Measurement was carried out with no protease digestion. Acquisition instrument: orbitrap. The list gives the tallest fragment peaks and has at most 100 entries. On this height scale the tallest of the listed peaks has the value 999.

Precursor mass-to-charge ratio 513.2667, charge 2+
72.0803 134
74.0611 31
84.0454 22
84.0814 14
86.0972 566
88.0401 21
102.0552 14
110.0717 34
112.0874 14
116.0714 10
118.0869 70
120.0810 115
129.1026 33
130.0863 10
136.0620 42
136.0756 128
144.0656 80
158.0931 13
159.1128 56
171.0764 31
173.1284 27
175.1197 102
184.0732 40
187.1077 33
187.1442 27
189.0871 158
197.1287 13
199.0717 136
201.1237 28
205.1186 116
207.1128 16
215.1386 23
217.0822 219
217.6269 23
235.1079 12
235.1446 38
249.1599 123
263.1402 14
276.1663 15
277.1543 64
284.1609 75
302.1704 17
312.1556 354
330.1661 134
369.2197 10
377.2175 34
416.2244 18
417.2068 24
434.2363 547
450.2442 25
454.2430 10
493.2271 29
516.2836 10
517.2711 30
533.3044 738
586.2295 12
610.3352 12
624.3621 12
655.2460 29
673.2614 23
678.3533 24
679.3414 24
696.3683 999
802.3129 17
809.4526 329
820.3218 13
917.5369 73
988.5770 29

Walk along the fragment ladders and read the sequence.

Converting the precursor at m/z 513.2667 (2+) to neutral mass gives 1024.519 Da.

From the C-terminus, the y series, with water plus one proton (19.018) as its origin:
y1 175.1197: +156.1019 = R
y2 276.1663: +101.0466 = T
y3 377.2175: +101.0512 = T
y4 434.2363: +57.0188 = G
y5 533.3044: +99.0681 = V
y6 696.3683: +163.0639 = Y
y7 809.4526: +113.0843 = L/I
Gap from the last y ion to MH+: 216.07 = maybe C + L/I, or D + T, or E + S; order not shown

b series, reading in from the N-terminus, initial value a proton (1.007):
b2 217.0822: +216.0749 = maybe C + L/I, or D + T, or E + S; order not shown
b3 330.1661: +113.0839 = L/I
b4 493.2271: +163.0610 = Y

Result: <gap 216.0749>LYVGTTR, incomplete where a mass is shown. Mass does not tell L from I, so L stands for either.

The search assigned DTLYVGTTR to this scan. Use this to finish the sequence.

216.0749 Da is DT, whose residues add up to 216.075.
Whole peptide: calculated 1024.519 Da, measured 1024.519.

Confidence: high
Peak annotations: 175.1197 -> y1; 276.1663 -> y2; 377.2175 -> y3; 434.2363 -> y4; 533.3044 -> y5; 696.3683 -> y6; 809.4526 -> y7; 217.0822 -> b2; 330.1661 -> b3; 493.2271 -> b4; 158.0931 -> y1-NH3; 416.2244 -> y4-H2O; 417.2068 -> y4-NH3; 516.2836 -> y5-NH3; 678.3533 -> y6-H2O; 679.3414 -> y6-NH3; 199.0717 -> b2-H2O; 312.1556 -> b3-H2O; 88.0401 -> a1; 189.0871 -> a2; 302.1704 -> a3; 187.1442 -> int. TL-CO; 197.1287 -> int. TL-H2O; 215.1386 -> int. TL; 235.1446 -> int. YV-CO; 249.1599 -> int. LY-CO; 263.1402 -> int. YV; 277.1543 -> int. LY; 72.0803 -> immonium V; 74.0611 -> immonium T; 86.0972 -> immonium L/I; 112.0874 -> immonium R-NH3; 136.0756 -> immonium Y